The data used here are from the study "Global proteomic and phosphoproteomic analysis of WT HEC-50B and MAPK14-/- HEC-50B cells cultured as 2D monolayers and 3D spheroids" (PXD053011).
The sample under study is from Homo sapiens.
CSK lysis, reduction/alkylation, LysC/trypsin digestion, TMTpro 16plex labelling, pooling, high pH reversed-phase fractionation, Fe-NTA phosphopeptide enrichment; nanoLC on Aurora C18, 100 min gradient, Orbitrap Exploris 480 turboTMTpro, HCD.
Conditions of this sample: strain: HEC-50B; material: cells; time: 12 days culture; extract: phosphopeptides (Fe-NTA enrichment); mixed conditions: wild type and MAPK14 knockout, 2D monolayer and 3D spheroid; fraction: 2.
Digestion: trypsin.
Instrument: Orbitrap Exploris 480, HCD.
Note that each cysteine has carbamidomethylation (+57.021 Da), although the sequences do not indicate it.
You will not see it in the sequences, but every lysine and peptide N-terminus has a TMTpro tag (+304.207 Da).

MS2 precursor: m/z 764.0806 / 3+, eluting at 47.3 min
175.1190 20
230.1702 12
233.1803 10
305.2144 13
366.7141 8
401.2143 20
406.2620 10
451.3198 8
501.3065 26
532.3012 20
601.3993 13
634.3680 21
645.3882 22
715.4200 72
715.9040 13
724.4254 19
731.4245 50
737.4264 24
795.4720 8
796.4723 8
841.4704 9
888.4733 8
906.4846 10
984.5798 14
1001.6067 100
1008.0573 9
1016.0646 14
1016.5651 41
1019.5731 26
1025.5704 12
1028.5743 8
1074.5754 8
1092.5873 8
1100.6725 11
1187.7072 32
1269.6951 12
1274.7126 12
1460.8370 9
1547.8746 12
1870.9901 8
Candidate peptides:
  TGS[Phospho]ISSSVSVPAKPER [0.95]
Theoretical neutral mass: 2289.2227 Da | Share of listed intensity explained: 51% | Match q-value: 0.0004 | Organism: Homo sapiens | Stretches of unproven order: G2-I4, S6-V8, P11-K13, P14-E15
Peak annotations: 175.1190 [y(1)] | 305.2144 [tag ion] | 401.2143 [y(3)] | 406.2620 [b(1)] | 501.3065 [y(6) 2+] | 532.3012 [b(3)-H3PO4] | 601.3993 [int. PAK] | 645.3882 [b(4)-H3PO4] | 731.4245 [precursor-H3PO4 3+] | 906.4846 [b(7)-H3PO4] | 984.5798 [y(6)-NH3] | 1001.6067 [y(6)] | 1092.5873 [b(9)-H3PO4] | 1100.6725 [y(7)] | 1187.7072 [y(8)] | 1460.8370 [y(11)] | 1547.8746 [y(12)]